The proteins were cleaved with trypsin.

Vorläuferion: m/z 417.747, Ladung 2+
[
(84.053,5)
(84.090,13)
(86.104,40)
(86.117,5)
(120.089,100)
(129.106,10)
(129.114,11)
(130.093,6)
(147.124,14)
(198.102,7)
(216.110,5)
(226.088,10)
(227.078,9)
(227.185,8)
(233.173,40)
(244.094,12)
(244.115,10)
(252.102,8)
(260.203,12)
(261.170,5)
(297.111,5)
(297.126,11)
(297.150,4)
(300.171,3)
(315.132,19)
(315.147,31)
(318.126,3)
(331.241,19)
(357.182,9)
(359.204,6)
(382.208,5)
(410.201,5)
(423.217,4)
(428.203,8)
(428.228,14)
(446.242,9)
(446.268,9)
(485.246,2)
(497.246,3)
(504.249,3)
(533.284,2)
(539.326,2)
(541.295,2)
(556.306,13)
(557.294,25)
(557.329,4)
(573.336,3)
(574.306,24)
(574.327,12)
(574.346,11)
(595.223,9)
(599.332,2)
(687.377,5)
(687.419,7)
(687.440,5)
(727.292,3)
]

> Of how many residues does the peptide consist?
Residues: 7.

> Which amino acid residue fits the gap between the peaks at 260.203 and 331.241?
The separation is 71.038, consistent with alanine (A) at residue mass 71.037.

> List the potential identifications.
FIQDALK (99%)

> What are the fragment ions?
129.106	y1-H2O
130.093	y1-NH3
233.173	a2
260.203	y2
261.170	b2
315.132	internal-QDA
331.241	y3
357.182	internal-IQD
428.228	internal-IQDA
446.268	y4
504.249	b4
556.306	y5-H2O
557.294	b5-H2O
574.327	y5
687.419	y6

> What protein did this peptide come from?
Aminotransferase class I/classII large domain-containing protein (BB406_04045, A0AAE5NYL4, Helicobacter pylori), residues 39 to 45 (other genes whose proteins hold it: 33).

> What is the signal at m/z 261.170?
The peak at m/z 261.170 belongs to b2, i.e. the first 2 residues (FI), charge 1+.

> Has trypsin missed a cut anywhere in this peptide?
No missed sites.